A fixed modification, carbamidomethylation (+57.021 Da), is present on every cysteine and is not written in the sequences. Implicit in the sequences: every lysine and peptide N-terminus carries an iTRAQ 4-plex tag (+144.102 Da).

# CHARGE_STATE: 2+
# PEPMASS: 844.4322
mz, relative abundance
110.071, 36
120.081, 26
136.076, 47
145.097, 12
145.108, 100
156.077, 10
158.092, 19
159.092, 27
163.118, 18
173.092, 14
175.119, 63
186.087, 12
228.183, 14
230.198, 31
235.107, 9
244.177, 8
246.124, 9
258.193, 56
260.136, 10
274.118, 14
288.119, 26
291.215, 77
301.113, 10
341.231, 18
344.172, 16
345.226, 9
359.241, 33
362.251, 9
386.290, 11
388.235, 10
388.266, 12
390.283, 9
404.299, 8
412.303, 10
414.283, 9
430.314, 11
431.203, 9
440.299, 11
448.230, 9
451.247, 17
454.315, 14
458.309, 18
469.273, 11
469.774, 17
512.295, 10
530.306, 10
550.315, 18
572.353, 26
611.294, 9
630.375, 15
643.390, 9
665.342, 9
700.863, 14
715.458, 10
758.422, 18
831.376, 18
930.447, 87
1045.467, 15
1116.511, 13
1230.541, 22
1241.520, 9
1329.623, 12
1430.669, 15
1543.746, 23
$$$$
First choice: LTVNADVGYYSWR
Match probability: 0.99
Calculated mass: 1686.8488 Da | Cleavages seen: 10 of 12 | Source protein: START domain-containing protein 10 (Stard10, Q9JMD3) | Residues: 108-120 | Precursor neutral mass: 1686.850 Da | Order not fixed by the main ion series: G8-Y9, S11-W12
Identified fragments: imm(Y) at 136.076, whole tag at 145.108, y1-NH3 at 158.092, imm(W) at 159.092, y1 at 175.119, internal NA at 186.087, a1 at 230.198, internal SW-CO at 246.124, b1 at 258.193, internal SW at 274.118, internal NAD at 301.113, b2-H2O at 341.231, y2-NH3 at 344.172, b2 at 359.241, a3 at 430.314, y3-NH3 at 431.203, b3-H2O at 440.299, y3 at 448.230, b3 at 458.309, b4 at 572.353, y4 at 611.294, b5 at 643.390, b6 at 758.422, y6 at 831.376, y7 at 930.447, y8 at 1045.467, y9 at 1116.511, y11 at 1329.623, y12 at 1430.669

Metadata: Source species: Mus musculus. Experimental condition: material: sperm; itraq mix: Cmtm4 knockout and wild type. The proteins underwent trypsin digestion. Source instrument: Q Exactive.